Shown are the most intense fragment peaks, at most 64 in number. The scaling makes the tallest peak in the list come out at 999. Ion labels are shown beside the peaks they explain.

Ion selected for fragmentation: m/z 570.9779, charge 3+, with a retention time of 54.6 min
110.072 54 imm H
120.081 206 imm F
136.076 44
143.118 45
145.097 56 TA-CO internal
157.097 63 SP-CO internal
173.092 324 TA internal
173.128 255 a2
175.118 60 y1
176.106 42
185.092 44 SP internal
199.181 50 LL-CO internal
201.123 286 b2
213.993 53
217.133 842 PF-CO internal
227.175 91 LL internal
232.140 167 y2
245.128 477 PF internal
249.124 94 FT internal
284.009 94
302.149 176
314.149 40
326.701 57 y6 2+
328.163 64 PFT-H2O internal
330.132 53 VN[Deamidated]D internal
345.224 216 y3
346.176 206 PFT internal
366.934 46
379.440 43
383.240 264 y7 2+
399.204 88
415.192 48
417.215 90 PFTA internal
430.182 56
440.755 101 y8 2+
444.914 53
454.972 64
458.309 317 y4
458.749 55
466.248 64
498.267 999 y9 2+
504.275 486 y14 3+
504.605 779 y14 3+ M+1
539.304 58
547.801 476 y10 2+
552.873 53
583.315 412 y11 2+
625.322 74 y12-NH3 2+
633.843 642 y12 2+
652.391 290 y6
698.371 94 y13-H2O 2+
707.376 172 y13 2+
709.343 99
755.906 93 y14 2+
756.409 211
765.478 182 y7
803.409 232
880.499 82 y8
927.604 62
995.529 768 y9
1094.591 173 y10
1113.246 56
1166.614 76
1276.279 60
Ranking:
#1 ISPFTAVN[Deamidated]DLGHLLGR [0.99]
Elemental formula: C77H123N21O23
Calculated monoisotopic mass: 1709.9101 Da
Mass error: +1.1 ppm
From protein: Arginine-hydroxylase NDUFAF5, mitochondrial (NDUFAF5, Q5TEU4)
Residues: 216-231
Species: Homo sapiens
Observed mass: 1709.912 Da

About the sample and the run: Organism of origin: Homo sapiens. Acquired with HCD fragmentation.